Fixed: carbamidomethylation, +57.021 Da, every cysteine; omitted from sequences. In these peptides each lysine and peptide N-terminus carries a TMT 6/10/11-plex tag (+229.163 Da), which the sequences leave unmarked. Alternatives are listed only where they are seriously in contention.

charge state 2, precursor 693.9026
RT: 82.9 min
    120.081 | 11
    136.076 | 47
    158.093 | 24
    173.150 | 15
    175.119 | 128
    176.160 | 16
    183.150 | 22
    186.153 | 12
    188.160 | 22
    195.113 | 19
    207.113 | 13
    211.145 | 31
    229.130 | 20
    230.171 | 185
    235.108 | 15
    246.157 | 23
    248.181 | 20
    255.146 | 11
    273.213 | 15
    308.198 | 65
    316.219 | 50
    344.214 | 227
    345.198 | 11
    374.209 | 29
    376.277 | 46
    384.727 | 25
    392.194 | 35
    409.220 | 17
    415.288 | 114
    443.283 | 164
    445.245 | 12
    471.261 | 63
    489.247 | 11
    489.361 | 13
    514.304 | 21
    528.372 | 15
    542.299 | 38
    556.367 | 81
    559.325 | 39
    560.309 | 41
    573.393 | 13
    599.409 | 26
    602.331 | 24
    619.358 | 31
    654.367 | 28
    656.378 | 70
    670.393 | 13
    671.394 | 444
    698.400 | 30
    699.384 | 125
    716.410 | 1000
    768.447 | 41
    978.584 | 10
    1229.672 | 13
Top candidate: NVIDPPIYAR
ID confidence: high, 99%
Theoretical neutral mass: 1385.7870 Da | Precursor mass error: +2.6 ppm | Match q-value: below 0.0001 | Species: Mus musculus | Order not fixed by the main ion series: P6-I7
Ion assignments: y1 (175.119); y2 (246.157); y3 (409.220); y5 (619.358); y6 (716.410); b1 (344.214); b2 (443.283); b3 (556.367); b4 (671.394); b5 (768.447); b7 (978.584); y1-NH3 (158.093); y2-NH3 (229.130); y3-NH3 (392.194); y5-NH3 (602.331); y6-NH3 (699.384); b4-NH3 (654.367); a1 (316.219); a2 (415.288); a3 (528.372); internal PI-CO (183.150); internal PP (195.113); internal YA-CO (207.113); internal PI (211.145); internal YA (235.108); internal PPI (308.198); internal PIY (374.209); internal PIYA (445.245); internal PPIY (471.261); internal PPIYA (542.299); Imm-Y (136.076); cleaved tag (230.171)

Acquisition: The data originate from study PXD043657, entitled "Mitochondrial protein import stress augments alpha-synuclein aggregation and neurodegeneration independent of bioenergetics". Organism(s): Mus musculus. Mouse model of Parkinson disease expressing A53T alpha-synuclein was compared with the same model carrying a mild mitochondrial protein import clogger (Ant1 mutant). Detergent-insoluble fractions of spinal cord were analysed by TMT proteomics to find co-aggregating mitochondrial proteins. Peptides were generated by digestion with trypsin. MS used: Orbitrap Fusion Lumos.